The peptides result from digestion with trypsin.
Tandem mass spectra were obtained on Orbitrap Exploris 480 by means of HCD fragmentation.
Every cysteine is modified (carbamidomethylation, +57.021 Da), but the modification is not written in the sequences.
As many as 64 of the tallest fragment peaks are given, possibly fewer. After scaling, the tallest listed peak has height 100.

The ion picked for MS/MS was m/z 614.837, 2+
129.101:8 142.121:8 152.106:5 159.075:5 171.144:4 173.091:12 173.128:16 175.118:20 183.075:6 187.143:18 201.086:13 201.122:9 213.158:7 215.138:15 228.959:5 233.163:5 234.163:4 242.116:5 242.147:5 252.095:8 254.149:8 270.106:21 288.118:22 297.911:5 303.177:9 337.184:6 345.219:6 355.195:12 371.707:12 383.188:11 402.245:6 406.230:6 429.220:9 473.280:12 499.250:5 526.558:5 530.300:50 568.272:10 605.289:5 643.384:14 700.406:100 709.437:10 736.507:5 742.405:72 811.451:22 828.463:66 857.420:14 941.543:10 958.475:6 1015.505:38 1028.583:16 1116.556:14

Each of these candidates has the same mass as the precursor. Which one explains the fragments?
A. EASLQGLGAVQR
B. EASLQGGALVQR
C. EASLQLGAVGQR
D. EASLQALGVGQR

Choice A, EASLQGLGAVQR. b and y ions that find a matching peak: 12 for A, 10 for B, 9 for C and 8 for D.

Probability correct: 99%
Fragment annotation: 175.118 -> y1; 303.177 -> y2; 402.245 -> y3; 473.280 -> y4; 530.300 -> y5; 643.384 -> y6; 700.406 -> y7; 828.463 -> y8; 941.543 -> y9; 1028.583 -> y10; 201.086 -> b2; 288.118 -> b3; 183.075 -> b2-H2O; 270.106 -> b3-H2O; 383.188 -> b4-H2O; 568.272 -> b6-H2O; 173.091 -> a2; 159.075 -> int AS; 173.128 -> int SL-CO; 201.122 -> int SL; 242.147 -> int LQ